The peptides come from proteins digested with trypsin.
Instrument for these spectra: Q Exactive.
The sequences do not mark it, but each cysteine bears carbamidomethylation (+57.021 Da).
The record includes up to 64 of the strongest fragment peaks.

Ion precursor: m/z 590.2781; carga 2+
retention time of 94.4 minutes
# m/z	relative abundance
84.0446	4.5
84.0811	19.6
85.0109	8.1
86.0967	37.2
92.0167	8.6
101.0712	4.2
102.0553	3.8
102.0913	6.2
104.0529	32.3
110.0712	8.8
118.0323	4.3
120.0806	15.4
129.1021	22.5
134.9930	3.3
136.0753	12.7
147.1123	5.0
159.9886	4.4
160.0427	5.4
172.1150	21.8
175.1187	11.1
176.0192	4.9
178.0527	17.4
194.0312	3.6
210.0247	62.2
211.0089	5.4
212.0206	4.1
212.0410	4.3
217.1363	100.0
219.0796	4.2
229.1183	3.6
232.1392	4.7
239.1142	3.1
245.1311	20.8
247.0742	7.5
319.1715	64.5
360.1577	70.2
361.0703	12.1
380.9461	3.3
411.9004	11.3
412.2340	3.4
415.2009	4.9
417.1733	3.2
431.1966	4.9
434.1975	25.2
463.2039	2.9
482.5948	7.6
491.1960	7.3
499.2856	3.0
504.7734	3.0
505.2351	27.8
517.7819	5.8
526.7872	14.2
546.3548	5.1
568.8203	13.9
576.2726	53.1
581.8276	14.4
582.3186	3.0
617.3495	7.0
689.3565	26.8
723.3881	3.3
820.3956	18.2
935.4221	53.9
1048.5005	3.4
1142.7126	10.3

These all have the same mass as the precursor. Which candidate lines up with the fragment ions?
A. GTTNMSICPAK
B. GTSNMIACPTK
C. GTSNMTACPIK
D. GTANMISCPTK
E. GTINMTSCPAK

Option B.

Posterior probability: 0.95
Fragment ions:
mz,ion
84.0811,immonium K-NH3
86.0967,immonium L/I
104.0529,immonium M
129.1021,y1-H2O
147.1123,y1
360.1577,b4
491.1960,b5
505.2351,y4
576.2726,y5
689.3565,y6
820.3956,y7